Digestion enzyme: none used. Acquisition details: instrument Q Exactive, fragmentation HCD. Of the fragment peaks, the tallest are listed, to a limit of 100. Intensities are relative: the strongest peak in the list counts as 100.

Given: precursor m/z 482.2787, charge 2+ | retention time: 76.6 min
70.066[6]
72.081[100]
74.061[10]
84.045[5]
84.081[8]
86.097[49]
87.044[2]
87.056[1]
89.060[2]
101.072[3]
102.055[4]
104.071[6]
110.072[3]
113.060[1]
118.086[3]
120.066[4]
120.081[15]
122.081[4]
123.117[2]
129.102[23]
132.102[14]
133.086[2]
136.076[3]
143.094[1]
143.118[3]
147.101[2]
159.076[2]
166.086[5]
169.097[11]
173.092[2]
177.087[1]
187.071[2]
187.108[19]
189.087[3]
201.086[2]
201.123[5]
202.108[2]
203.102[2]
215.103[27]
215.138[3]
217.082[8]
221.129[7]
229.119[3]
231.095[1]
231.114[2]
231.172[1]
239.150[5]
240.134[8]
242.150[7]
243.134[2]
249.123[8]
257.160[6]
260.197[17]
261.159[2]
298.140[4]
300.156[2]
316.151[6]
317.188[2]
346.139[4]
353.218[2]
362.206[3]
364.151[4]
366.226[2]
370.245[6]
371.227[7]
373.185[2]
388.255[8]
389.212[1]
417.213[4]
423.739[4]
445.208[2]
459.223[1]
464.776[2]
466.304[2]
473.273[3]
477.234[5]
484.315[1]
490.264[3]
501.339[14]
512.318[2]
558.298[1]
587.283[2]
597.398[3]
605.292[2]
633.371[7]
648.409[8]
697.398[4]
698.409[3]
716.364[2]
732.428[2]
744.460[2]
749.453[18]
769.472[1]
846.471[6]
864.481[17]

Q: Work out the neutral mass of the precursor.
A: 962.543 Da, obtained as 2 × (m/z − 1.00728).

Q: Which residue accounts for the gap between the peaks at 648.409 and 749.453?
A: Subtraction gives 101.044, which matches the residue mass of threonine (T) (101.048).

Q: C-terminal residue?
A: L/I (leucine or isoleucine).

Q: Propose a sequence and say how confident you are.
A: VDTFLQKL, confident

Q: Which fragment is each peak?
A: {"immonium V": 72.08, "immonium T": 74.06, "immonium Q-NH3": 84.05, "immonium K-NH3": 84.08, "immonium L/I": 86.10, "immonium Q": 101.07, "immonium F": 120.08, "y(1)": 132.10, "a(2)": 187.11, "internal DT-CO": 189.09, "b(2)": 215.10, "internal DT": 217.08, "internal TF-CO": 221.13, "internal TF-H2O": 231.11, "internal LQ": 242.15, "internal TF": 249.12, "internal QK": 257.16, "y(2)": 260.20, "internal FL": 261.16, "b(3)-H2O": 298.14, "b(3)": 316.15, "internal DTF-H2O": 346.14, "internal TFL": 362.21, "internal DTF": 364.15, "y(6)-H2O^2": 366.23, "y(3)-H2O": 370.25, "y(3)-NH3": 371.23, "y(3)": 388.26, "y(7)-H2O^2": 423.74, "b(4)-H2O": 445.21, "parent-H2O^2": 473.27, "internal DTFL": 477.23, "y(4)-NH3": 484.32, "internal TFLQ": 490.26, "y(4)": 501.34, "y(5)": 648.41, "y(6)-NH3": 732.43, "y(6)": 749.45, "y(7)-H2O": 846.47, "y(7)": 864.48}

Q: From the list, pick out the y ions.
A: y1, y2, y3, y4, y5, y6 and y7.

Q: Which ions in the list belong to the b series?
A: b2 and b3.

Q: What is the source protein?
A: Polyamine-modulated factor 1 (PMF1, Q6P1K2), residues 42 to 49.